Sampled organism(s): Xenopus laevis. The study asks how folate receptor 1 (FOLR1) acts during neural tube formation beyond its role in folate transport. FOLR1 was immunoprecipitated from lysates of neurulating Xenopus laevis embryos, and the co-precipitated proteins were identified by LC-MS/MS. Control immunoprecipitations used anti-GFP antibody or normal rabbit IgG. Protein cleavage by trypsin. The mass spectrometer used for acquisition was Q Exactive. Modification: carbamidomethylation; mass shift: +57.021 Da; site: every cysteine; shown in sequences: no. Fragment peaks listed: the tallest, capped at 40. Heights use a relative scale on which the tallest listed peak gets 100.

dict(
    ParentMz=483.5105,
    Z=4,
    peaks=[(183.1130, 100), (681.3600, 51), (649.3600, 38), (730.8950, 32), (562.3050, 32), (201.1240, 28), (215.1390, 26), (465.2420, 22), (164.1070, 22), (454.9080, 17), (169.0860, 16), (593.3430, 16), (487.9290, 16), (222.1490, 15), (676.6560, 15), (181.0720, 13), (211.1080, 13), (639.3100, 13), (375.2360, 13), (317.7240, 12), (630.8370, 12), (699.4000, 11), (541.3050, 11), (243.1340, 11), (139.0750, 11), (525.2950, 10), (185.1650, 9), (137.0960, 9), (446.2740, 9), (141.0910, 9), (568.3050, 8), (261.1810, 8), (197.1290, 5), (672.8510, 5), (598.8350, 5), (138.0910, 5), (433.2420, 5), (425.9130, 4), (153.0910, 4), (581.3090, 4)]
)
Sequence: EVELVTVRHQM(ox)FAVTR [99%]
Mods: oxidation on M11
Chemical formula: C84H139N25O25S
Theoretical neutral mass: 1930.0095 Da
Bonds covered: 8 of 15
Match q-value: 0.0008
Neutral mass: 1930.013 Da
Peaks accounted for:
a2: 201.1240
b2-H2O: 211.1080
y3: 375.2360
y4: 446.2740
y13^3: 525.2950
y14^3: 568.3050
y5: 593.3430
y10-CH4SO^2: 598.8350
y10^2: 630.8370
y11-CH4SO^2: 649.3600
y11-NH3^2: 672.8510
y11^2: 681.3600
y12^2: 730.8950